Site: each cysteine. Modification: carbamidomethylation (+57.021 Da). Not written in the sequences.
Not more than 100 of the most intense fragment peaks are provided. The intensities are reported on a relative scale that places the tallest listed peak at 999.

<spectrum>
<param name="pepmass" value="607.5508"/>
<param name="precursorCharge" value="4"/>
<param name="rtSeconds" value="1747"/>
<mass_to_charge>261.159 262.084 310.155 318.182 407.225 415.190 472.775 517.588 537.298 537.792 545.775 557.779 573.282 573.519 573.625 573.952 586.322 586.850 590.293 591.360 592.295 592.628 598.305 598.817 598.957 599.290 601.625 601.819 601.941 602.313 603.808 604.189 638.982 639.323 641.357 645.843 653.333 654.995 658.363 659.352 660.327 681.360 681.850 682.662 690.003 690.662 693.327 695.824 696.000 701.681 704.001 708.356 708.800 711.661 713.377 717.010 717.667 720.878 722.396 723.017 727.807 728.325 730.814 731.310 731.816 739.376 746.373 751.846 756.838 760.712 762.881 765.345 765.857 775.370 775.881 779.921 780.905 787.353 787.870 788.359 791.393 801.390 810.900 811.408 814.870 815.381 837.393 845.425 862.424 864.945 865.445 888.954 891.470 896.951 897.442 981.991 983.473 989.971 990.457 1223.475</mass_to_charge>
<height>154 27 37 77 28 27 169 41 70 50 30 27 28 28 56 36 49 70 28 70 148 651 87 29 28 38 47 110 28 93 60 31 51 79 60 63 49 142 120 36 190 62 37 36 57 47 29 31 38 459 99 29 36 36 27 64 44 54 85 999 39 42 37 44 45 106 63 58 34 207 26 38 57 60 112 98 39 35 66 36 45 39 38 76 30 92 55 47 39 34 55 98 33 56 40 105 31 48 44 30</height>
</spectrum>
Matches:
  FLGM[Oxidation]GESMDKLEEFRPAGLAGR: 70%
  FLGMGESM[Oxidation]DKLEEFRPAGLAGR: 30%
Positional isomers that this scan does not fully resolve.
Peak labels (top candidate): 261.16: b2 | 262.08: internal-GM[Oxidation]G | 318.18: b3 | 472.78: y9++ | 537.30: y10++ | 601.82: y11++ | 655.00: y18+++ | 658.36: y12++ | 704.00: y19+++ | 722.40: y13++ | 723.02: y20+++ | 760.71: y21+++ | 779.92: y14++ | 845.43: y15++ | 888.95: y16++ | 981.99: y18++

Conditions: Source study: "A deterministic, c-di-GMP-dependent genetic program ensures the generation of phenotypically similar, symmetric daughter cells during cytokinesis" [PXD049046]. Sample: Myxococcus xanthus. The sample: material: cells; treatment: biotin 100 µM and cephalexin 35 µg/ml; time: 4 h; medium: 1% CTT liquid medium; extract: streptavidin enrichment of biotinylated proteins, on-bead tryptic digest. Enzyme: trypsin. Instrument = Orbitrap Exploris 480; fragmentation = HCD.